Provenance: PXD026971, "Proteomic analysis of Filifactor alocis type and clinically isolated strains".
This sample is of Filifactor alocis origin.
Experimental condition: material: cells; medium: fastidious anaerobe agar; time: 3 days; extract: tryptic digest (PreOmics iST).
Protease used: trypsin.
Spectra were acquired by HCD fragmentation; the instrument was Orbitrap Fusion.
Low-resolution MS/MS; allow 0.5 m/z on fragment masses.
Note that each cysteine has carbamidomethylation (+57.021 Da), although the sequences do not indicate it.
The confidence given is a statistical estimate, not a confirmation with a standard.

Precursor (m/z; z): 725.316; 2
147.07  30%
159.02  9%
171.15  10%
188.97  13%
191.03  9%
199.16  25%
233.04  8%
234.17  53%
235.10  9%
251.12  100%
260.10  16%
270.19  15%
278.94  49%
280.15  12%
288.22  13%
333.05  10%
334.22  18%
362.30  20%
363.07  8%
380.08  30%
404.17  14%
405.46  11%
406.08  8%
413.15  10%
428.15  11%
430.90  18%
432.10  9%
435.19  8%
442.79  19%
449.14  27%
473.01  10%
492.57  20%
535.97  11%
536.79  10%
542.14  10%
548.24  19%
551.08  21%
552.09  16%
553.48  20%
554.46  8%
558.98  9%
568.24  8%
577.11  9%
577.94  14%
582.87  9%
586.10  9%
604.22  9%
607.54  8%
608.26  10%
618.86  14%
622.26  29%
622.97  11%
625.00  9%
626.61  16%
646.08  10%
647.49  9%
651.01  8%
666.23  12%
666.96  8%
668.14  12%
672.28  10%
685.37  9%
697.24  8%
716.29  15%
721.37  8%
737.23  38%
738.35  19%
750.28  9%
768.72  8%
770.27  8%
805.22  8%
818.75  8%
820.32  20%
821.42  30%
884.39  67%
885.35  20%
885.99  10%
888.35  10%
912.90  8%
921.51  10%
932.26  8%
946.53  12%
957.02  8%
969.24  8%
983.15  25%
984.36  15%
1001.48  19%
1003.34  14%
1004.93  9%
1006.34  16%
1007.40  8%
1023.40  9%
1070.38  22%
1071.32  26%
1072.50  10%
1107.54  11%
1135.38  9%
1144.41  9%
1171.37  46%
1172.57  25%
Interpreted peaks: a2 251.12 | y8 884.39 | y2 234.17 | b2 278.94 | y11 1171.37 | y7 737.23 | y1 147.07 | b3 380.08 | y6 622.26 | b4-H2O 449.14 | y11 13C 1172.57 | y10 1070.38 | y8 13C 885.35 | y7 13C 738.35 | b5-H2O 548.24 | y8^2+ 442.79 | prec-H2O^2+ 716.29 | y4 404.17 | y3 333.05
Match: DYTSVM[Oxidation]DSMAVSK
ID confidence: confident
Formula: C59H96N14O24S2; Explained intensity: 40%; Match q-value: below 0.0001; Protein: Peptidase, M20/M25/M40 family (HMPREF0389_00450, D6GS93); Location: 466-478; Species: Filifactor alocis; Residues the ladder does not order: D1-Y2, S4-V5, S8-M9